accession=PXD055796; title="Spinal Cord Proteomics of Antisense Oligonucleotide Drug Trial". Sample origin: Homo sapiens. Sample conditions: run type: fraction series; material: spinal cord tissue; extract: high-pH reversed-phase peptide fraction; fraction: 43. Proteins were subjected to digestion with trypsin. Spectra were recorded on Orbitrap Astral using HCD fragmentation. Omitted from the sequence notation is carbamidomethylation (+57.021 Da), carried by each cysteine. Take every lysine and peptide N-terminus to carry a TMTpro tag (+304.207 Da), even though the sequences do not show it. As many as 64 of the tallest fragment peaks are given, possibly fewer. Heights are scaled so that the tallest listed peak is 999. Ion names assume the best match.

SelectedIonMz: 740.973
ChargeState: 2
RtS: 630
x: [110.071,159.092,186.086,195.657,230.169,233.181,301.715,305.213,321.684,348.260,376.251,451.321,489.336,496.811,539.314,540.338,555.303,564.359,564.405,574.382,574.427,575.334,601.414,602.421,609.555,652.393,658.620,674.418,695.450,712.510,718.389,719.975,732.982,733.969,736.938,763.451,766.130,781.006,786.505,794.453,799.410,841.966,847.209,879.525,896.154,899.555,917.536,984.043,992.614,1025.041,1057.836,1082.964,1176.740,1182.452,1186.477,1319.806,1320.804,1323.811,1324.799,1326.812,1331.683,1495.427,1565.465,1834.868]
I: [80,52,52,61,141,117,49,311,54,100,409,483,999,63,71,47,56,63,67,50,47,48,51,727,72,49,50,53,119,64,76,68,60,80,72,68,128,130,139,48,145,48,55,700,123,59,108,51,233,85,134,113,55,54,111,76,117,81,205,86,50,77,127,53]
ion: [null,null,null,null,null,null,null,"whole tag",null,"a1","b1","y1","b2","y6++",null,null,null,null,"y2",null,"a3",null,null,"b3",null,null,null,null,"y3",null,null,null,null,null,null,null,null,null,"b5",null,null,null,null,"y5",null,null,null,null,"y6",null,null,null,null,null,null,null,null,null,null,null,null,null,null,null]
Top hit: ALLPSMIK
Confidence: fairly high
Formula: C56[13C]14H123N11[15N]4O16S
Calculated monoisotopic mass: 1479.9344 Da
Share of listed intensity explained: 52%
Cleavages seen: 6 of 7
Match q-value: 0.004
Source protein: Dehydrogenase/reductase SDR family member 7B (DHRS7B, Q6IAN0)
Location: 176-183
Measured neutral mass: 1479.931 Da